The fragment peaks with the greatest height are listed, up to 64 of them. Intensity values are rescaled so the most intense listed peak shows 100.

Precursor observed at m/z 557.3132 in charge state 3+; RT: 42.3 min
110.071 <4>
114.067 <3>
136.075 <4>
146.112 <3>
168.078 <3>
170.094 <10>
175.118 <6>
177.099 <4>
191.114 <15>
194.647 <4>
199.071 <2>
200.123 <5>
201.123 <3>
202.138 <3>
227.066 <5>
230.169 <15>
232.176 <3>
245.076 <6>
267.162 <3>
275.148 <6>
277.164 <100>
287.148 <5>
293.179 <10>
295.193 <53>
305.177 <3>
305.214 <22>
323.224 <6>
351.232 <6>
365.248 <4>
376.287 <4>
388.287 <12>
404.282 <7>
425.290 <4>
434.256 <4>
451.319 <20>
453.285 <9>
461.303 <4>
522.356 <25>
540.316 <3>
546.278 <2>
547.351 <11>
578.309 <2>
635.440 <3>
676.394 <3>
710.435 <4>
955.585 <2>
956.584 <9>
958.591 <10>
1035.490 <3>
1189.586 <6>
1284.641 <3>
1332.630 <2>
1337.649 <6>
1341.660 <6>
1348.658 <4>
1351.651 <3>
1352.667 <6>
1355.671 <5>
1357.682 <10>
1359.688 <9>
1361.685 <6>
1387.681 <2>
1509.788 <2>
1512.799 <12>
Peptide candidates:
  NK[+304.2071]EDEDIAK[+304.2071] 0.75
  something unlisted 0.25
Neutral mass: 1668.918 Da
Peak annotations:
y2 522.36
tag ion 305.21
y1 451.32
b2 547.35
b6 1035.49
y3 635.44
b3 676.39

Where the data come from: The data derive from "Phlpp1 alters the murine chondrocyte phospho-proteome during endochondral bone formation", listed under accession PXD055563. Organism: Mus musculus. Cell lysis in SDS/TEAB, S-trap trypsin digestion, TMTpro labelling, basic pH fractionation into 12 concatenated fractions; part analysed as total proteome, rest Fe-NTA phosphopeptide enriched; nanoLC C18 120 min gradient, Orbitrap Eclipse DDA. Experimental condition: material: chondrocytes; extract: total protein (unenriched); fraction: 12. Cleavage enzyme: trypsin.